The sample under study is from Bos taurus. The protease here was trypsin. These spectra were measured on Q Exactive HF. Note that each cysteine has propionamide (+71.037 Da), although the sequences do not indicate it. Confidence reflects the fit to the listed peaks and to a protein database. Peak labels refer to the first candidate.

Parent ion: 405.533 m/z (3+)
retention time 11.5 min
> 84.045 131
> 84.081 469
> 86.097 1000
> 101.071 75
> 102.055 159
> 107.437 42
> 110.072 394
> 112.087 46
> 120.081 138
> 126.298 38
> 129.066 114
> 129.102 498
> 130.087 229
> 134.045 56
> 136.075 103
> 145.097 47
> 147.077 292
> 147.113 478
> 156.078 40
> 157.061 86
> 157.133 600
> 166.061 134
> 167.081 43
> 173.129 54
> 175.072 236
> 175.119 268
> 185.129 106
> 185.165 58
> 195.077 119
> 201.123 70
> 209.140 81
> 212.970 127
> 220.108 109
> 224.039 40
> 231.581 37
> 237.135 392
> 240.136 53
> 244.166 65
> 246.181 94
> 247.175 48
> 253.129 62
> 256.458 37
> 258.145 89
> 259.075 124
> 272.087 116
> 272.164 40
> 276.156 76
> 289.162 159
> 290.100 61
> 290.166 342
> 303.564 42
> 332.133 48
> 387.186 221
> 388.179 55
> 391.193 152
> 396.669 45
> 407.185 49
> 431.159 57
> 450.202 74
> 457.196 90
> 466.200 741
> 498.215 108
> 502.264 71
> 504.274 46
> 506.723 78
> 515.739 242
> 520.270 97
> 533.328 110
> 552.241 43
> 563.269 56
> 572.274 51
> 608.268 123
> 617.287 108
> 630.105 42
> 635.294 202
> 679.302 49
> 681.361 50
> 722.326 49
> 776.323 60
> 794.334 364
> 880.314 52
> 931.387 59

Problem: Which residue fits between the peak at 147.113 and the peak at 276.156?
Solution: Observed difference: 129.043. Matching residue: glutamate (E). Residue mass: 129.043.

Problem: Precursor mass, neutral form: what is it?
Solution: Neutral mass: 1213.577 Da; formula: (m/z − 1.00728) × 3.

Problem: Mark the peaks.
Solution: 147.113 = y1 +K | 276.156 = y2 +E | 450.202 = y3 +C | 608.268 = y5 +GT | 794.334 = y7 +GE | 931.387 = y8 +H | 466.200 = y8²⁺ | 515.739 = y9²⁺ +V | 572.274 = y10²⁺ +L | 185.129 = b2 +AL | 129.102 = y1-H2O | 130.087 = y1-NH3 | 258.145 = y2-H2O | 776.323 = y7-H2O | 457.196 = y8-H2O²⁺ | 506.723 = y9-H2O²⁺ | 563.269 = y10-H2O²⁺ | 157.133 = a2 | 209.140 = int(VH-CO) | 237.135 = int(VH) | 84.045 = immonium E-H2O | 84.081 = immonium K-NH3 | 86.097 = immonium L/I | 102.055 = immonium E | 110.072 = immonium H

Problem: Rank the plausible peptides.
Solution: ALVHGEGTCEK [99%]

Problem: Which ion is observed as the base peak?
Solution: m/z: 86.097 | Ion: immonium L/I | Description: the immonium ion of leucine or isoleucine

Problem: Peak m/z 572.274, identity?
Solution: That's y10²⁺ at m/z 572.274, in other words the last 10 residues (LVHGEGTCEK), charge 2+.